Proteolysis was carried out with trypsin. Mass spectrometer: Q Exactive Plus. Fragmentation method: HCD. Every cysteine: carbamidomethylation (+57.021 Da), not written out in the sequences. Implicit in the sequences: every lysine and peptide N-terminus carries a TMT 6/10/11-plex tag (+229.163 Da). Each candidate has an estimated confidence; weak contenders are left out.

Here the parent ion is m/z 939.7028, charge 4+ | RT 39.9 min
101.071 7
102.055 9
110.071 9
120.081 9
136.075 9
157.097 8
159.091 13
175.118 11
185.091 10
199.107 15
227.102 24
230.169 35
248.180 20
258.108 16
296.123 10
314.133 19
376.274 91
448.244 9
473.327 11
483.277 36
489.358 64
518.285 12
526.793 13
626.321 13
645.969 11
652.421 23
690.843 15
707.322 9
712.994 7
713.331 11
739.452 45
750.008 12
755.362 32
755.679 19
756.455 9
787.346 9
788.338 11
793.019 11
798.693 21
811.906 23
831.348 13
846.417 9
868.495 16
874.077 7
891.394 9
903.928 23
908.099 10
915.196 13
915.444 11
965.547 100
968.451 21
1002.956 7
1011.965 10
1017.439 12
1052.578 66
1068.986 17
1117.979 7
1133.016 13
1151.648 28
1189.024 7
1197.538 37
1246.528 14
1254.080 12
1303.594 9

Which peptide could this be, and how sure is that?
{"SNSCKSEEEIS(ph)DESNQEIVSPESYIK": 0.99}

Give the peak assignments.
y(6) = 965.547, y(1) = 376.274, y(7) = 1052.578, y(2) = 489.358, y(4) = 739.452, b(17)-H3PO4++ = 1197.538, y(6)++ = 483.277, cleaved tag = 230.169, b(9)++ = 755.362, y(8) = 1151.648, int PE = 227.102, b(10)++ = 811.906, y(3) = 652.421, b(12)-H3PO4++ = 903.928, b(13)-H3PO4++ = 968.451, int SPE = 314.133, b(15)-H3PO4++ = 1068.986, int QE = 258.108, y(5) = 868.495, int PE-CO = 199.107, b(8)++ = 690.843, b(17)++ = 1246.528, y(7)++ = 526.793, b(16)-H3PO4++ = 1133.016, p-H3PO4++++ = 915.196, b(7)++ = 626.321, b(18)-H3PO4++ = 1254.080, b(13)++ = 1017.439, p-H3PO4++++ 13C = 915.444, int SPE-H2O = 296.123, b(14)-H3PO4++ = 1011.965, int SP = 185.091, immonium E = 102.055, b(11)-H3PO4++ = 846.417, immonium Y = 136.075, int SP-CO = 157.097, immonium Q = 101.071, b(15)++ = 1117.979